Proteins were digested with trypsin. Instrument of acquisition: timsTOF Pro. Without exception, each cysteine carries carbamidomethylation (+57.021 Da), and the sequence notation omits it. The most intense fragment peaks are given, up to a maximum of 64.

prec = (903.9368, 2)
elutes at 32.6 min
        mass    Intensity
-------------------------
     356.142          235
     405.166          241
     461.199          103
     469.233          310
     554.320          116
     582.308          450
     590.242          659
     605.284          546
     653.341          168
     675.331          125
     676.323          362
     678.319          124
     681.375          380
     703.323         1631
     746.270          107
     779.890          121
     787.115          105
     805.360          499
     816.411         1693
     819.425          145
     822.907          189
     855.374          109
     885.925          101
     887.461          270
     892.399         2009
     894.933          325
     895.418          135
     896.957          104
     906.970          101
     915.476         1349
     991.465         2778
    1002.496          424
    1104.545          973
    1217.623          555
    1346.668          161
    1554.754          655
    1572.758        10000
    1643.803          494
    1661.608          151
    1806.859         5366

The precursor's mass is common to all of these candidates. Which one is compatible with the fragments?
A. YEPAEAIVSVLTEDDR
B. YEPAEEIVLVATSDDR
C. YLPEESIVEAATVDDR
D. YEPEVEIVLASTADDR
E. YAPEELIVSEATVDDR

E. The counts of b and y ions that match are 6 for A, 6 for B, 4 for C, 2 for D and 17 for E.

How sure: 0.99
Ion assignments: int. PEE at 356.142; y3+ at 405.166; b4+ at 461.199; int. PEELI at 582.308; b5+ at 590.242; y5+ at 605.284; a6+ at 675.331; y6+ at 676.323; int. PEELIV at 681.375; b6+ at 703.323; y7+ at 805.360; b7+ at 816.411; y8+ at 892.399; precursor-H2O++ at 894.933; precursor-NH3++ at 895.418; b8+ at 915.476; y9+ at 991.465; b9+ at 1002.496; y10+ at 1104.545; y11+ at 1217.623; y12+ at 1346.668; y14-H2O+ at 1554.754; y14+ at 1572.758; y15+ at 1643.803; precursor+ at 1806.859